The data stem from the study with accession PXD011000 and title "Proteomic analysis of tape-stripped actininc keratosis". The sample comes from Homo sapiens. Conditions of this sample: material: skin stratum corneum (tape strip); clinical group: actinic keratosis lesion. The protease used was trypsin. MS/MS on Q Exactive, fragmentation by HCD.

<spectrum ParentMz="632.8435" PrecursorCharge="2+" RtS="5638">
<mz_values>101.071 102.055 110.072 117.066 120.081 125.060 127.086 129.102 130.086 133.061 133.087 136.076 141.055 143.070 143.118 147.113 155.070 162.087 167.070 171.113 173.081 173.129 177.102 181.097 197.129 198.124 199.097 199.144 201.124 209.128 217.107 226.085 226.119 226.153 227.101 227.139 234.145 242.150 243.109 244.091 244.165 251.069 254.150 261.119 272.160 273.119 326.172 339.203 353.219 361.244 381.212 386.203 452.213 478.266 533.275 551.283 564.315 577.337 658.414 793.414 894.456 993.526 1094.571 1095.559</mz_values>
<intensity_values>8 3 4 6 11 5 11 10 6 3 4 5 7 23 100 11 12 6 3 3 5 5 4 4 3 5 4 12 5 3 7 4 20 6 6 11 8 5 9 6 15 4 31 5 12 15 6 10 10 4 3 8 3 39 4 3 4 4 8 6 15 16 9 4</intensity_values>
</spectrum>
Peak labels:
y1: 147.113
y2: 234.145
y3: 381.212
y4: 478.266
y5: 577.337
y7: 793.414
y8: 894.456
y9: 993.526
y10: 1094.571
b1: 171.113
b2: 272.160
y1-H2O: 129.102
y1-NH3: 130.086
b2-H2O: 254.150
b3-H2O: 353.219
a1: 143.118
a2: 244.165
int(TV-CO): 173.129
int(VP): 197.129
int(TV): 201.124
int(EVP): 326.172
E immonium: 102.055
F immonium: 120.081
ID: (cam)-ITVTSEVPFSK (85%)
Modified residues: carbamidomethylation on the N-terminus; Chemical formula: C57H93N13O19; Matched intensity: 54%; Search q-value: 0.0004; Protein match: Large ribosomal subunit protein eL22 (RPL22, P35268)